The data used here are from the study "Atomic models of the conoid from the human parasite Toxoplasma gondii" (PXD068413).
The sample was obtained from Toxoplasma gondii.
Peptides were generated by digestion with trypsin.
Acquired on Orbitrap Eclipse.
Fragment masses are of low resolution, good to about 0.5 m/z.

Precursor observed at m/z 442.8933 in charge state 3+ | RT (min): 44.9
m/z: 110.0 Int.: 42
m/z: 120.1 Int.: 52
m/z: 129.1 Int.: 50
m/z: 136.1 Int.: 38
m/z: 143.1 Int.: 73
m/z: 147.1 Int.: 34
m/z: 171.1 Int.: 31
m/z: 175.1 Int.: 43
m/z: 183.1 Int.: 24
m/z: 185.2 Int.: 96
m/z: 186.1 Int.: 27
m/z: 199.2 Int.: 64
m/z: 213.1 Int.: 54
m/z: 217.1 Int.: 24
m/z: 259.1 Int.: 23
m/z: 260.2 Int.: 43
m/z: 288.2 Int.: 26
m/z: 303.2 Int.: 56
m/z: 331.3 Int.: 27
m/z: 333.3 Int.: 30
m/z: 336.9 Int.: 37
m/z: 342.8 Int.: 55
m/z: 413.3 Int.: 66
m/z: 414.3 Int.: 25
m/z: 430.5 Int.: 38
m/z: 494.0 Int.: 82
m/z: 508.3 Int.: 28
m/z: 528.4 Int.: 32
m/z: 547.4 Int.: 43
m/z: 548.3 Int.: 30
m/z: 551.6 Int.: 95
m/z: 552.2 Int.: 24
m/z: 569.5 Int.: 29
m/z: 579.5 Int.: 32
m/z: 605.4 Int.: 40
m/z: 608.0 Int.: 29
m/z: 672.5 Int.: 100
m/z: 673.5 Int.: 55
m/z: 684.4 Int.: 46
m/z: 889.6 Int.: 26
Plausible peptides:
1) GLTEELHDVASR (confidence 0.99)
PTMs: none
Elemental formula: C55H91N17O21
Calculated mass: 1325.6575 Da
Explained intensity: 24%
Bonds covered: 7 of 11
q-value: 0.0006
Protein match: Actin like protein ALP2a (ALP2A, A0A125YYA2)
Residues: 461-472
Species: Toxoplasma gondii
Order taken from the database: G1-L2, E4-L6, A10-S11
Peak assignments:
m/z: 110.0 Int.: 42 "H immonium"
m/z: 120.1 Int.: 52 "n/a"
m/z: 129.1 Int.: 50 "n/a"
m/z: 136.1 Int.: 38 "n/a"
m/z: 143.1 Int.: 73 "a2"
m/z: 147.1 Int.: 34 "n/a"
m/z: 171.1 Int.: 31 "b2"
m/z: 175.1 Int.: 43 "y1"
m/z: 183.1 Int.: 24 "n/a"
m/z: 185.2 Int.: 96 "n/a"
m/z: 186.1 Int.: 27 "n/a"
m/z: 199.2 Int.: 64 "n/a"
m/z: 213.1 Int.: 54 "n/a"
m/z: 217.1 Int.: 24 "y4^2+"
m/z: 259.1 Int.: 23 "n/a"
m/z: 260.2 Int.: 43 "n/a"
m/z: 288.2 Int.: 26 "n/a"
m/z: 303.2 Int.: 56 "n/a"
m/z: 331.3 Int.: 27 "n/a"
m/z: 333.3 Int.: 30 "y3"
m/z: 336.9 Int.: 37 "n/a"
m/z: 342.8 Int.: 55 "y6^2+"
m/z: 413.3 Int.: 66 "n/a"
m/z: 414.3 Int.: 25 "n/a"
m/z: 430.5 Int.: 38 "n/a"
m/z: 494.0 Int.: 82 "n/a"
m/z: 508.3 Int.: 28 "n/a"
m/z: 528.4 Int.: 32 "y9^2+"
m/z: 547.4 Int.: 43 "y5"
m/z: 548.3 Int.: 30 "n/a"
m/z: 551.6 Int.: 95 "n/a"
m/z: 552.2 Int.: 24 "n/a"
m/z: 569.5 Int.: 29 "n/a"
m/z: 579.5 Int.: 32 "n/a"
m/z: 605.4 Int.: 40 "n/a"
m/z: 608.0 Int.: 29 "n/a"
m/z: 672.5 Int.: 100 "n/a"
m/z: 673.5 Int.: 55 "n/a"
m/z: 684.4 Int.: 46 "y6"
m/z: 889.6 Int.: 26 "n/a"